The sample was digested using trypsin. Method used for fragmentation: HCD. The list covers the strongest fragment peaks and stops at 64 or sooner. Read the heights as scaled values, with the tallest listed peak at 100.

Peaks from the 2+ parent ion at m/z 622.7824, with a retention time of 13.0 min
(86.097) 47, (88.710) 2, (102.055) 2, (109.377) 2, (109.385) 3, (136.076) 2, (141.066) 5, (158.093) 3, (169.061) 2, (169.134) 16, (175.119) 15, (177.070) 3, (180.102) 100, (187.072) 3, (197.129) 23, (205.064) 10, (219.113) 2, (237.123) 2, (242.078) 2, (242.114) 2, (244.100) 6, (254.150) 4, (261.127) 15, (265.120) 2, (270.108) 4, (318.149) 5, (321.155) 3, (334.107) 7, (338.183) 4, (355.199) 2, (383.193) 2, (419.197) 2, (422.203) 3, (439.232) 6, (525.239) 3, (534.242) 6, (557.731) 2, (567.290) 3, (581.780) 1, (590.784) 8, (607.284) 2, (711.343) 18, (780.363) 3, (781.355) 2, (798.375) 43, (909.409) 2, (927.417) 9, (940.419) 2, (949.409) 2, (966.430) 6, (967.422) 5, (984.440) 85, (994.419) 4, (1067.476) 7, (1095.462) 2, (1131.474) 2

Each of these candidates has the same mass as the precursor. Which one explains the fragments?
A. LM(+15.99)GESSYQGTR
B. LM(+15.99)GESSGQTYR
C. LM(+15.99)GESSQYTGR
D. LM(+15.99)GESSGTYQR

Answer: B
b and y ions with a match: 8 for A, 11 for B, 8 for C and 9 for D.

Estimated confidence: 99%
Assignments: 86.10 Imm-L/I | 102.06 Imm-E | 136.08 Imm-Y | 158.09 y1-NH3 | 169.06 internal GE-H2O | 175.12 y1 | 177.07 internal M(+15.99)G-CO | 187.07 internal GE | 197.13 b2-CH4SO | 205.06 internal M(+15.99)G | 237.12 internal TY-CO | 254.15 b3-CH4SO | 261.13 b2 | 265.12 internal TY | 318.15 b3 | 321.16 y2-NH3 | 334.11 internal M(+15.99)GE | 338.18 y2 | 383.19 b4-CH4SO | 422.20 y3-NH3 | 439.23 y3 | 557.73 y10-NH3++ | 567.29 y4 | 590.78 prec-CH4SO++ | 607.28 y5-NH3 | 711.34 y6 | 780.36 y7-H2O | 781.36 y7-NH3 | 798.38 y7 | 909.41 y8-H2O | 927.42 y8 | 966.43 y9-H2O | 967.42 y9-NH3 | 984.44 y9 | 1067.48 y10-CH4SO | 1131.47 y10